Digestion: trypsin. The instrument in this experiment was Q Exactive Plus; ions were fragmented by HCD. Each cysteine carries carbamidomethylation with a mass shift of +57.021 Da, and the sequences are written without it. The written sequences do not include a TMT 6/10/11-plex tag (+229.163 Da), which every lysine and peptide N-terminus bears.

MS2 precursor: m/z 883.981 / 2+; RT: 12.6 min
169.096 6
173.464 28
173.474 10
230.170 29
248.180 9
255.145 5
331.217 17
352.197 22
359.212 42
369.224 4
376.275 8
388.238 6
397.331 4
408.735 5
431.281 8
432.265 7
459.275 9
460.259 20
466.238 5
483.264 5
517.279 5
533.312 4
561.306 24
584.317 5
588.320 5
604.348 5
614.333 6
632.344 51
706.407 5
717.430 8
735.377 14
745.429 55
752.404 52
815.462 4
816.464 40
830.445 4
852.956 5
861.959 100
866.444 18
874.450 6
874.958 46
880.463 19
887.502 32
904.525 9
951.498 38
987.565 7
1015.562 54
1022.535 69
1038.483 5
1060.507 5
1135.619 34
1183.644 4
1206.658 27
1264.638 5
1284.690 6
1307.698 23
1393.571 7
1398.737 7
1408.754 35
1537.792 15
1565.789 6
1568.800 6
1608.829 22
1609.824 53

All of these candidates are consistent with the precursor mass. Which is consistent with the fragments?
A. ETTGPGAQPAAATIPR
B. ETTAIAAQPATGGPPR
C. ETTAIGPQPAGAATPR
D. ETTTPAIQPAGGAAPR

Final answer: B, ETTAIAAQPATGGPPR.

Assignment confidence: 0.99
Peaks accounted for: 169.096: int(PA) | 230.170: cleaved tag | 255.145: y2-NH3 | 331.217: a1 | 352.197: y3-NH3 | 359.212: b1 | 369.224: y3 | 432.265: a2 | 460.259: b2 | 466.238: y5-NH3 | 483.264: y5 | 533.312: a3 | 561.306: b3 | 584.317: y6 | 604.348: a4 | 614.333: b4-H2O | 632.344: b4 | 717.430: a5 | 735.377: y8-NH3 | 745.429: b5 | 752.404: y8 | 816.464: b6 | 880.463: y9 | 887.502: b7 | 951.498: y10 | 987.565: a8 | 1015.562: b8 | 1022.535: y11 | 1135.619: y12 | 1183.644: b10 | 1206.658: y13 | 1284.690: b11 | 1307.698: y14 | 1398.737: b13 | 1408.754: y15